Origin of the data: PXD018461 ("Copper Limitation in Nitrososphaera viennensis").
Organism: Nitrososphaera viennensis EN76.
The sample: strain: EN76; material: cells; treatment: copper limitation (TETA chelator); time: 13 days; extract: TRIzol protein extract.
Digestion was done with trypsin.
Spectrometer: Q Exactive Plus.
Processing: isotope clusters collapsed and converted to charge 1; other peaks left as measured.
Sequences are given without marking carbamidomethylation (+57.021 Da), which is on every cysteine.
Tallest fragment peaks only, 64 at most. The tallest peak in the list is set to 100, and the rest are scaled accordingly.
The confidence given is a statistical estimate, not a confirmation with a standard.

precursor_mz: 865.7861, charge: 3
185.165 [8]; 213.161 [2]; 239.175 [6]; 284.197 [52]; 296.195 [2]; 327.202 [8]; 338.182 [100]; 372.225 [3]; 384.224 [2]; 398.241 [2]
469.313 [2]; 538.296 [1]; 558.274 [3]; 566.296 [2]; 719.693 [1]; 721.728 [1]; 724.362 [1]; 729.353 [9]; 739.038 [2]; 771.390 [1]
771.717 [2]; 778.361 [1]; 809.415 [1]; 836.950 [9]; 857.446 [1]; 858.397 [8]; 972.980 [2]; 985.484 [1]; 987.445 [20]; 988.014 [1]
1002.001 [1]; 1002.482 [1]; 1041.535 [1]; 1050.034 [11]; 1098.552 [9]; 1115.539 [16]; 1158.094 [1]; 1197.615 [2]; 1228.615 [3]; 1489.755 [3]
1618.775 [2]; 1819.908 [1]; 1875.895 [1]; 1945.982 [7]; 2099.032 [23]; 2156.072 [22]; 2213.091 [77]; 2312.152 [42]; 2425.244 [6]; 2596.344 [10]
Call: GIIVGGPGPTKENFLKEEYLDYR
Match probability: 99%
Competing matches: none close
PTMs: none; Calculated monoisotopic mass: 2594.3381 Da; Intensity explained: 87%; Bonds covered: 15 of 22; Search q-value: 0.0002; Organism: Nitrososphaera viennensis; Precursor neutral mass: 2594.336 Da
Annotation:
mz,ion
338.182,y(2)+
566.296,y(4)+
729.353,y(5)+
858.397,y(6)+
987.445,y(7)+
1115.539,y(8)+
558.274,y(8)++
1228.615,y(9)+
1489.755,y(11)+
1618.775,y(12)+
972.980,y(15)++
2099.032,y(17)+
1050.034,y(17)++
2156.072,y(18)+
2213.091,y(19)+
2312.152,y(20)+
771.390,y(20)+++
2425.244,y(21)+
284.197,b(3)+
1098.552,y(19)-NH3++
185.165,int IV-CO
213.161,int IV
327.202,int PTK
384.224,int GPTK
771.717,y(20)+++ 13C